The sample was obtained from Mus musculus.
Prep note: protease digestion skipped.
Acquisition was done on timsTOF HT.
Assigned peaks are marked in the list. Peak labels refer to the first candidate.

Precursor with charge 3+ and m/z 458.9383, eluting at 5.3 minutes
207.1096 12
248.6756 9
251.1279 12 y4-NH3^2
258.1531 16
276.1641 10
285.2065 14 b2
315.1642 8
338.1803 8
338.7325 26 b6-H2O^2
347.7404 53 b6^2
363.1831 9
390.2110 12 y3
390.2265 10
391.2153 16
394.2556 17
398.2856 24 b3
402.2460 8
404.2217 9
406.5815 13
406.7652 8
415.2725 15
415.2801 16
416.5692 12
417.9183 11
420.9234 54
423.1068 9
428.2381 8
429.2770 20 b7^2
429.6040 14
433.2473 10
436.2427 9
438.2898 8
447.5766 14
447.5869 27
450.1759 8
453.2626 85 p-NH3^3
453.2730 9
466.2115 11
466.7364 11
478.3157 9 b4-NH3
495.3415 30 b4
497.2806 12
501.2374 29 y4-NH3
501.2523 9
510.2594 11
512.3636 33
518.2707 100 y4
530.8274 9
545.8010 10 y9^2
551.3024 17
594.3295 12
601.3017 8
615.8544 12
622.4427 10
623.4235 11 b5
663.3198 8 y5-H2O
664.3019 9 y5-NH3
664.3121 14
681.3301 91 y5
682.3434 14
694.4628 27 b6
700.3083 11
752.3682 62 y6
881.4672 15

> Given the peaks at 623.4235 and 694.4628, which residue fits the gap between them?
With a residue mass of 71.0371, alanine (A) matches the gap of 71.0393.

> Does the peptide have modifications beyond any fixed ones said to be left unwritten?
No modifications to list.

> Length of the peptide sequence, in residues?
Number of residues: 11.

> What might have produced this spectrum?
KRLPKAYQTRN
Confidence in the match: very strong
Runners-up: none in contention

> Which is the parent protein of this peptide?
Bifunctional coenzyme A synthase (Coasy, Q9DBL7), residues 553 to 563.

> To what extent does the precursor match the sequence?
Theory gives m/z 458.9370; the error is then +2.8 ppm.

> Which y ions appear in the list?
y3, y4, y5, y6 and y9.

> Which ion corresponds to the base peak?
That's y4 at m/z 518.2707, in other words the last 4 residues (QTRN), charge 1+.